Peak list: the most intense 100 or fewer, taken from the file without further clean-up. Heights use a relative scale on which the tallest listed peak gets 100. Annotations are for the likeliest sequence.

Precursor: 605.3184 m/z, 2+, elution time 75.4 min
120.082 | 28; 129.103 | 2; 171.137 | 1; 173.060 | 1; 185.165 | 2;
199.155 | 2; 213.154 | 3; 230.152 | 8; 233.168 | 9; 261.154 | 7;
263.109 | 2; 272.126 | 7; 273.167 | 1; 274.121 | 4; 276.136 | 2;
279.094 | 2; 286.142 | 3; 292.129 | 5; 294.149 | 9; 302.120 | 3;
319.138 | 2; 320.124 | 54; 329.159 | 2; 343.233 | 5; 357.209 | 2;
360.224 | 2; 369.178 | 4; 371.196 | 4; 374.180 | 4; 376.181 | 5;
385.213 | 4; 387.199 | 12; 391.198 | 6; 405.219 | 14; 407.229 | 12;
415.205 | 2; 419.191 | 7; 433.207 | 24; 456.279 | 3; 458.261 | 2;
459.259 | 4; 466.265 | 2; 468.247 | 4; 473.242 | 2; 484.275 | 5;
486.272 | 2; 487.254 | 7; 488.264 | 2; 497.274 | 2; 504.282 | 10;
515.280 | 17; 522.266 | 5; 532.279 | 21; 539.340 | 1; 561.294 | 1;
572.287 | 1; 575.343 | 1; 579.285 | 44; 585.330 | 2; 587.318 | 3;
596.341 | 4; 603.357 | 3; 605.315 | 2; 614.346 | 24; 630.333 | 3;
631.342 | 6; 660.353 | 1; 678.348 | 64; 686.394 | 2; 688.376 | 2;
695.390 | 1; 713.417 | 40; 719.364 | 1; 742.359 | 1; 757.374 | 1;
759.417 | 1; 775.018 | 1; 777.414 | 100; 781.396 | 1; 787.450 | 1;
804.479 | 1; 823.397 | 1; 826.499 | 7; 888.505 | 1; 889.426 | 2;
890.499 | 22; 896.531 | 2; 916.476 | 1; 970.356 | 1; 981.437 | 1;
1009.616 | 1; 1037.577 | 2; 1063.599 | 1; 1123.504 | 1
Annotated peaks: {"294.149": "y2", "407.229": "y3", "522.266": "y4", "579.285": "y5", "678.348": "y6", "777.414": "y7", "890.499": "y8", "1037.577": "y9", "320.124": "b3", "433.207": "b4", "532.279": "b5", "631.342": "b6", "688.376": "b7", "916.476": "b9", "129.103": "y1-H2O", "276.136": "y2-H2O", "343.233": "y3-CH4SO", "458.261": "y4-CH4SO", "515.280": "y5-CH4SO", "614.346": "y6-CH4SO", "713.417": "y7-CH4SO", "759.417": "y7-H2O", "826.499": "y8-CH4SO", "415.205": "b4-H2O", "292.129": "a3", "504.282": "a5", "605.315": "precursor++", "272.126": "internal VGD", "360.224": "internal FIV", "120.082": "imm(F)"}
Call: GDFIVVGDLM[+15.9949]K
Assignment confidence: very high
Not ruled out: nothing close
Modified residues: oxidation on M10
Elemental formula: C54H88N12O17S
Monoisotopic mass: 1208.6111 Da
Intensity explained: 74%
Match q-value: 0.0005

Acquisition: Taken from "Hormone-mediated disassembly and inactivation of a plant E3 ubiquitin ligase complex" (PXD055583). This one is from Arabidopsis thaliana. Protein cleavage by trypsin. Measurements were performed with TripleTOF 5600 as the instrument.